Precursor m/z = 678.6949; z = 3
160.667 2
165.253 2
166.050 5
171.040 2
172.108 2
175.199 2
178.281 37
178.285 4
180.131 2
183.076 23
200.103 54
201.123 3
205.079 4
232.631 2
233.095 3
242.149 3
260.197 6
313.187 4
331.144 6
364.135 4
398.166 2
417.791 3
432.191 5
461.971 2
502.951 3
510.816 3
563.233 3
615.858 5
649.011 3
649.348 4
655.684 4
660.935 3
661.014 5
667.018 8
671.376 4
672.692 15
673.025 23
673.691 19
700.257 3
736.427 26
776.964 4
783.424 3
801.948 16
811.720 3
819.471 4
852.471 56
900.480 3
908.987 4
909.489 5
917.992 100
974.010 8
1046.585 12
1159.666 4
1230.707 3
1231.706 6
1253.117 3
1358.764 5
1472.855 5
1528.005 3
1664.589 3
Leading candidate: AQMTMIQAITDALRTELK
Assignment confidence: 99%
Theoretical neutral mass: 2033.0649 Da; Precursor error: -1.0 ppm; Share of listed intensity explained: 69%; Bonds covered: 9 of 17; From protein: Pyruvate dehydrogenase E1 component subunit beta (pdhB, P21882); Species: Bacillus subtilis; Neutral mass: 2033.063 Da; Order taken from the database: A1-Q2, T10-E16, L17-K18
Annotation: 260.197: y2+; 1046.585: y9+; 1159.666: y10+; 1230.707: y11+; 615.858: y11++; 1358.764: y12+; 736.427: y13++; 801.948: y14++; 852.471: y15++; 917.992: y16++; 200.103: b2+; 331.144: b3+; 432.191: b4+; 563.233: b5+; 671.376: y12-NH3++; 908.987: y16-H2O++; 183.076: b2-NH3+; 172.108: a2+; 672.692: precursor-H2O+++; 673.025: precursor-NH3+++; 233.095: internal-MT; 242.149: internal-IQ; 313.187: internal-IQA; 364.135: internal-MTM; 909.489: y16-H2O++ 13C

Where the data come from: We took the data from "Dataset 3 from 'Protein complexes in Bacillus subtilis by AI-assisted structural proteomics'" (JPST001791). Derived from Bacillus subtilis subsp. subtilis str. 168. Experimental condition: strain: 168; material: cells, soluble proteome; treatment: in-cell crosslinking with DSSO; extract: crosslinked peptides enriched by cation exchange and size exclusion chromatography. Digestion protease: trypsin. Instrument of acquisition: Orbitrap Fusion Lumos.